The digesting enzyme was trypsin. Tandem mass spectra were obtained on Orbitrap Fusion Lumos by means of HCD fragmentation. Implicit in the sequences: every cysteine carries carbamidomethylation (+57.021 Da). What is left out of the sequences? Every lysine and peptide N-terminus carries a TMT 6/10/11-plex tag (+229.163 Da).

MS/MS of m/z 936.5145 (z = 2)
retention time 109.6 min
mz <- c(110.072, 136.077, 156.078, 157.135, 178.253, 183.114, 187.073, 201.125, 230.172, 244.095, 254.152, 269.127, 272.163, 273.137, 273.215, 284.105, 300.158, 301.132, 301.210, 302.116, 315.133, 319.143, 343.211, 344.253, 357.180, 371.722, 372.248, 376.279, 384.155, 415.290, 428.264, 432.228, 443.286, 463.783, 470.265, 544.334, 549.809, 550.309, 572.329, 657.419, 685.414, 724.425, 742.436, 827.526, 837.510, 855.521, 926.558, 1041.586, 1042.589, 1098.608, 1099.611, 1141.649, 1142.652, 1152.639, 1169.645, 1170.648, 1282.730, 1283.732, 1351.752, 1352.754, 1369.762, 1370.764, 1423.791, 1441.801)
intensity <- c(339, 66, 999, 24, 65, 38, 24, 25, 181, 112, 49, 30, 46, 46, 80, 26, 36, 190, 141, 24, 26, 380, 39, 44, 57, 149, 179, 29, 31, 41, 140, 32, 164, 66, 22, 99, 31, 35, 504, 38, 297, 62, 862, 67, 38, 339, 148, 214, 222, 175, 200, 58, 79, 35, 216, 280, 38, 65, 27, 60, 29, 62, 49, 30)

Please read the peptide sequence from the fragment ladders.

Precursor: m/z 936.5145; charge: 2+; neutral mass: 1871.014 Da.

y series, read from the C-terminus, beginning at water plus a proton (19.018):
y1 156.078: +137.060 = H
y2 319.143: +163.065 = Y
y3 432.228: +113.085 = L/I
Gap between the last y ion and the whole peptide (MH+): 1439.79 = a gap, left open

b ions read from the N-terminal end; the starting point is a proton (1.007):
b1 301.210: +300.203 = A with the terminal +229.16
b2 372.248: +71.038 = A
b3 443.286: +71.038 = A
b4 572.329: +129.043 = E
b5 685.414: +113.085 = L/I
b6 742.436: +57.022 = G
b7 855.521: +113.085 = L/I
b8 926.558: +71.037 = A
b9 1041.586: +115.028 = D
b10 1098.608: +57.022 = G
b11 1169.645: +71.037 = A
b12 1282.730: +113.085 = L/I
b13 1369.762: +87.032 = S

Joining the ladders at b 1369.762 and y 432.228: 71.04 = A

Match: AAAELGLADGAISAIYH, calculated mass 1870.999 Da. The ladders do not distinguish L from I.

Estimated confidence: confident
Explained peaks: 110.072 imm(H); 136.077 imm(Y); 156.078 y1; 183.114 internal IS-H2O; 187.073 internal AD; 201.125 internal IS; 230.172 intact tag; 244.095 internal ADG; 254.152 internal AIS-H2O; 272.163 internal AIS; 273.215 a1; 300.158 internal ELG; 301.132 y2-H2O; 301.210 b1; 315.133 internal ADGA; 319.143 y2; 344.253 a2; 357.180 internal GLAD; 372.248 b2; 415.290 a3; 432.228 y3; 443.286 b3; 544.334 a4; 572.329 b4; 657.419 a5; 685.414 b5; 724.425 b6-H2O; 742.436 b6; 827.526 a7; 837.510 b7-H2O; 855.521 b7; 926.558 b8; 1041.586 b9; 1042.589 b9 iso1; 1098.608 b10; 1099.611 b10 iso1; 1141.649 a11; 1142.652 a11 iso1; 1169.645 b11; 1170.648 b11 iso1; 1282.730 b12; 1351.752 b13-H2O; 1369.762 b13